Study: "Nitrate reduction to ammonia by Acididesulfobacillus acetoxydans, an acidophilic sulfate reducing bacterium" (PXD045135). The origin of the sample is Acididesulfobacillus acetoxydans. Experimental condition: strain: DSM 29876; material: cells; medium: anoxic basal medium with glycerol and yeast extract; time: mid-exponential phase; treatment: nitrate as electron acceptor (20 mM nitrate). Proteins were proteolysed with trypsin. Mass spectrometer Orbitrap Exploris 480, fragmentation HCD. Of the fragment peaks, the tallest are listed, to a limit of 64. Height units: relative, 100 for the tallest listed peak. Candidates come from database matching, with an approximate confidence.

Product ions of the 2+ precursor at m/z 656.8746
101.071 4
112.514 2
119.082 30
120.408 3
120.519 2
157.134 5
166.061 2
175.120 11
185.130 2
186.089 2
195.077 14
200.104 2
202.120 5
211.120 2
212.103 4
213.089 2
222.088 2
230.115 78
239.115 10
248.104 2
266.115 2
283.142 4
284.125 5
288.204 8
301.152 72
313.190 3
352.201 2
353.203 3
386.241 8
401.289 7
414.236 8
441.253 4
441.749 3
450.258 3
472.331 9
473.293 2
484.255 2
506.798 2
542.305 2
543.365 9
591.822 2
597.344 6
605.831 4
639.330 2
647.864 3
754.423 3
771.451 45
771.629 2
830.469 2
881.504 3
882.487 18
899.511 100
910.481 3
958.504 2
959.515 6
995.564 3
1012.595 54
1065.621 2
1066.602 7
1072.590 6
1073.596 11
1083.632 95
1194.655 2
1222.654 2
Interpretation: TQAIQNNAALLR
Match probability: 99%
Elemental formula: C55H97N19O18
Calculated monoisotopic mass: 1311.7259 Da
Cleavages seen: 9 of 11
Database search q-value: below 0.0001
Organism: Acididesulfobacillus acetoxydans
Order taken from the database: T1-Q2
Labelled peaks:
101.07	immonium Q
157.13	int. AI-CO
175.12	y1+
185.13	int. AI
186.09	int. NA
200.10	int. QA
202.12	a2+
212.10	b2-H2O+
213.09	b2-NH3+
230.12	b2+
283.14	b3-H2O+
284.13	b3-NH3+
288.20	y2+
301.15	b3+
313.19	int. QAI
386.24	a4+
401.29	y3+
414.24	b4+
441.75	y8-NH3++
450.26	y8++
472.33	y4+
506.80	y9++
543.37	y5+
647.86	parent-H2O++
754.42	y7-NH3+
771.45	y7+
882.49	y8-NH3+
899.51	y8+
995.56	y9-NH3+
1012.60	y9+
1066.60	y10-NH3+
1083.63	y10+
1194.66	y11-NH3+